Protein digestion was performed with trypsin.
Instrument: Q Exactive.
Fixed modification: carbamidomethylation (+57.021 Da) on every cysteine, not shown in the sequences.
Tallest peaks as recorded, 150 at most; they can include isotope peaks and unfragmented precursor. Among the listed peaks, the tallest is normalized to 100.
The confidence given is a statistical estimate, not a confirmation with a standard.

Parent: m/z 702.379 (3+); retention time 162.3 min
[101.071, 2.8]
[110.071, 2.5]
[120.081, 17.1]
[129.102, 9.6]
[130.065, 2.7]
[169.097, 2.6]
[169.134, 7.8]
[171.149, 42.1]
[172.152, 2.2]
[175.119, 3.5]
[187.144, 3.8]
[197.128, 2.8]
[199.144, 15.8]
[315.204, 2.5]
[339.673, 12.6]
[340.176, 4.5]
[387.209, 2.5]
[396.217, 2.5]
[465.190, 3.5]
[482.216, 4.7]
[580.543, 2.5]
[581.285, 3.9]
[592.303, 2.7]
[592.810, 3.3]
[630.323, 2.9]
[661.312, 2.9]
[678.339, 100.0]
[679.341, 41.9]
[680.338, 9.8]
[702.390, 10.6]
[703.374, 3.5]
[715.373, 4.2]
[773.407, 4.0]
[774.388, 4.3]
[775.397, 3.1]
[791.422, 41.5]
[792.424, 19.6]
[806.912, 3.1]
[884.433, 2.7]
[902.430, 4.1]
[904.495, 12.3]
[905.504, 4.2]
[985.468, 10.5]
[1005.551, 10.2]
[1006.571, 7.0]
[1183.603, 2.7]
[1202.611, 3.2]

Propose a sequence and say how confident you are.
VVSDKWLGSQTILPVCFR (0.99)

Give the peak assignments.
678.339 (y(5)) | 171.149 (a(2)) | 679.341 (y(5)+i) | 791.422 (y(6)) | 792.424 (y(6)+i) | 120.081 (immonium F) | 199.144 (b(2)) | 339.673 (y(5)^2) | 904.495 (y(7)) | 1005.551 (y(8)) | 169.134 (internal-PV-CO) | 482.216 (y(3)) | 340.176 (y(5)^2+i) | 774.388 (y(6)-NH3) | 905.504 (y(7)+i) | 715.373 (b(6)) | 581.285 (y(4)) | 465.190 (y(3)-NH3) | 175.119 (y(1)) | 775.397 (y(6)-NH3+i) | 630.323 (y(11)-H2O^2) | 661.312 (y(5)-NH3) | 101.071 (immonium Q) | 197.128 (internal-PV) | 1183.603 (b(11)-H2O) | 592.303 (b(11)-H2O^2) | 396.217 (y(6)^2) | 172.152 (a(2)+i)